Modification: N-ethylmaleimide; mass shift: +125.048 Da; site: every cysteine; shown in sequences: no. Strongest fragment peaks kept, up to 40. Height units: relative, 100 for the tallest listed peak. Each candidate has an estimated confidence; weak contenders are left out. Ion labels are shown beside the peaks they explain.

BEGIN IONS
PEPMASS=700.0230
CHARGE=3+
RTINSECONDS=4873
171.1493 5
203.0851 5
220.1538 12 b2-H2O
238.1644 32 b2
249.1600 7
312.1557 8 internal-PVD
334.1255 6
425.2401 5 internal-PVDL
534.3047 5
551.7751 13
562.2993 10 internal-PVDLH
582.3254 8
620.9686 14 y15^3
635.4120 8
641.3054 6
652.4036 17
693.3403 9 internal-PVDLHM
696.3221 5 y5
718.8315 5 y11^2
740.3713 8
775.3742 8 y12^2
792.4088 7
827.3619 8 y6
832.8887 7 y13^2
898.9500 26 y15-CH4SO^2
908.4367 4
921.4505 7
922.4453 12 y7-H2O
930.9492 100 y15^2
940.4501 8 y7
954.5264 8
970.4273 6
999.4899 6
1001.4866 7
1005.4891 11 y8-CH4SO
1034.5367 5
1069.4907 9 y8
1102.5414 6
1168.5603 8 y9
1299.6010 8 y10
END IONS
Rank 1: TK[Label:13C(6)15N(2)]PVDLHMVELMEM[Oxidation]QHK[Label:13C(6)15N(2)] (highly likely)
PTMs: a heavy SILAC label on K2, oxidation on M14 and a heavy SILAC label on K17
Calculated mass: 2097.0392 Da
Mass error: +3.8 ppm
Intensity explained: 68%
Cleavages seen: 10 of 16
Protein: Chaperonin containing TCP1 subunit 6 (CCT6, Q9VXQ5)
Protein positions: 185-201
Protein's organism: Drosophila melanogaster
Residues whose order the peaks leave open: T1-K2, P3-V4, E13-K17

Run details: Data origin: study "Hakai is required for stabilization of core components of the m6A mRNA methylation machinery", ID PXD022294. Organism of origin: Drosophila melanogaster. Recorded for this sample: strain: S2R+; material: cells; silac mix: Hakai knockdown (heavy) vs lacZ control knockdown (light), forward. Cleaved with trypsin. MS2 spectra: HCD, acquired on Q Exactive Plus.